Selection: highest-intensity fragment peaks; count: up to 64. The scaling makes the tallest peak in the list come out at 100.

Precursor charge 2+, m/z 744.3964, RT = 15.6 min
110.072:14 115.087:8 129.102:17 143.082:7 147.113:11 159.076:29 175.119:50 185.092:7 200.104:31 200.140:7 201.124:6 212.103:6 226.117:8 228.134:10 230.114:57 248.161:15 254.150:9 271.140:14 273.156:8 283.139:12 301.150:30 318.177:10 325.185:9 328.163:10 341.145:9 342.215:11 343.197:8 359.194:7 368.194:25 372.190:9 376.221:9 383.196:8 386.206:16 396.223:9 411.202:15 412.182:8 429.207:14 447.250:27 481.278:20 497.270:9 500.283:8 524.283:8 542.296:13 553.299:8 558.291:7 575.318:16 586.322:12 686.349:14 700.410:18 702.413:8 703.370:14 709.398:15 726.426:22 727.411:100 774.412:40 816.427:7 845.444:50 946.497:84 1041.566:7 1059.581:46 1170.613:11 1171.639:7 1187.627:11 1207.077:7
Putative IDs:
- TGAAQLTAAQQAQTK [high, 99%]
Mods: none
Theoretical neutral mass: 1486.7740 Da
Precursor error: +2.9 ppm
Bond coverage: 13 of 14
Precursor neutral mass: 1486.778 Da
Peak assignments:
115.087,internal AA-CO
129.102,y1-H2O
143.082,internal AA
147.113,y1
159.076,b2
200.104,internal AQ
212.103,b3-H2O
230.114,b3
248.161,y2
271.140,internal AAQ
273.156,a4
283.139,b4-H2O
301.150,b4
325.185,internal QLT-H2O
328.163,internal AQQ
343.197,internal QLT
359.194,y3-NH3
372.190,internal TAAQ
376.221,y3
411.202,b5-H2O
412.182,b5-NH3
429.207,b5
447.250,y4
524.283,b6-H2O
542.296,b6
558.291,y5-NH3
575.318,y5
686.349,y6-NH3
703.370,y6
774.412,y7
845.444,y8
946.497,y9
1041.566,y10-H2O
1059.581,y10
1170.613,y11-NH3
1187.627,y11

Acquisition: Proteins were cut into peptides with trypsin. The fragmentation method was HCD, and the measurements were made on Q Exactive.